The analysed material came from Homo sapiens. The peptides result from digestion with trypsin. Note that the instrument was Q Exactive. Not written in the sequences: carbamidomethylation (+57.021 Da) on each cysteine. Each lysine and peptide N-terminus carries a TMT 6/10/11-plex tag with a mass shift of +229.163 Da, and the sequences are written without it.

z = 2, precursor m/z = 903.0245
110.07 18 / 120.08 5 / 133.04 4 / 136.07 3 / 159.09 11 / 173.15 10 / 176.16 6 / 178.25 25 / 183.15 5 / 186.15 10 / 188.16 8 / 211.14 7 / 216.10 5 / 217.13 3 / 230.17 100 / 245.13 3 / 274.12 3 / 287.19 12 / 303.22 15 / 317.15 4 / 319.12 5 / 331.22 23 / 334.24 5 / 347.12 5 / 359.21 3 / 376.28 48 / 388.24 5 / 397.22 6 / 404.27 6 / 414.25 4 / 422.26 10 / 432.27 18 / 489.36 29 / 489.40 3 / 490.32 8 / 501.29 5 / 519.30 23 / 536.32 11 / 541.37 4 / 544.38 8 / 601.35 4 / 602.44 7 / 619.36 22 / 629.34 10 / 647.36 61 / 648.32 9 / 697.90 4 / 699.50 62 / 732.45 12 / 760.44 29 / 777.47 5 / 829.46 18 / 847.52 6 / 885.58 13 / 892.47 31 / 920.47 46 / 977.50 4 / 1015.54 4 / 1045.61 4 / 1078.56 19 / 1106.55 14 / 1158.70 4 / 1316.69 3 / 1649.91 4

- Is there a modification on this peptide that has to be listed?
  The answer is no.

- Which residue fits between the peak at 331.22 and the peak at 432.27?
  Observed difference: 101.05. Matching residue: threonine (T). Residue mass: 101.05.

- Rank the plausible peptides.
  - TTSQLCWPLLK 0.99

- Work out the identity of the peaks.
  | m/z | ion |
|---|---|
| 133.04 | C(cam) immonium |
| 159.09 | W immonium |
| 183.15 | PL-CO internal |
| 211.14 | PL internal |
| 216.10 | SQ internal |
| 230.17 | tag ion |
| 274.12 | LC internal |
| 303.22 | a1+ |
| 317.15 | TSQ internal |
| 319.12 | CW-CO internal |
| 331.22 | b1+ |
| 347.12 | CW internal |
| 376.28 | y1+ |
| 397.22 | WPL internal |
| 404.27 | a2+ |
| 414.25 | b2-H2O+ |
| 432.27 | b2+ |
| 489.36 | y2+ |
| 501.29 | b3-H2O+ |
| 519.30 | b3+ |
| 602.44 | y3+ |
| 619.36 | a4+ |
| 629.34 | b4-H2O+ |
| 647.36 | b4+ |
| 699.50 | y4+ |
| 732.45 | a5+ |
| 760.44 | b5+ |
| 885.58 | y5+ |
| 892.47 | a6+ |
| 920.47 | b6+ |
| 1045.61 | y6+ |
| 1078.56 | a7+ |
| 1106.55 | b7+ |
| 1158.70 | y7+ |
| 1316.69 | b9+ |

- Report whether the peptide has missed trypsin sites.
  No missed cleavages.

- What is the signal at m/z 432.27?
  The ion observed at m/z 432.27 is b2+. It represents the first 2 residues (TT), charge 1+.

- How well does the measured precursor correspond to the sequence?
  Calculation gives m/z 903.0234, hence an error of +1.2 ppm.

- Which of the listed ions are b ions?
  b1, b2, b3, b4, b5, b6, b7 and b9.